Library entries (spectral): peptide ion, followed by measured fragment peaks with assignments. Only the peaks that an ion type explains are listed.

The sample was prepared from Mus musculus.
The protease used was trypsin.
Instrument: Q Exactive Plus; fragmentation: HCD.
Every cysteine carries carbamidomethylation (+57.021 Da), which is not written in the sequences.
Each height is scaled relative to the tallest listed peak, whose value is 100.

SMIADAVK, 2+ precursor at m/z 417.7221
1. 60.045: 9 (a1)
2. 72.081: 17 (imm V)
3. 84.081: 10 (imm K-NH3)
4. 86.097: 100 (imm L/I)
5. 104.053: 6 (imm M)
6. 129.102: 15 (y1-H2O)
7. 130.086: 8 (y1-NH3)
8. 147.112: 16 (y1)
9. 191.084: 48 (a2)
10. 219.079: 18 (b2)
11. 246.179: 8 (y2)
12. 258.108: 13 (int. ADA)
13. 300.154: 10 (int. IAD)
14. 317.217: 9 (y3)
15. 357.175: 6 (int. ADAV)
16. 371.192: 12 (int. IADA)
17. 432.244: 5 (y4)
18. 503.282: 20 (y5)
19. 616.363: 25 (y6)
Assignment confidence: 0.99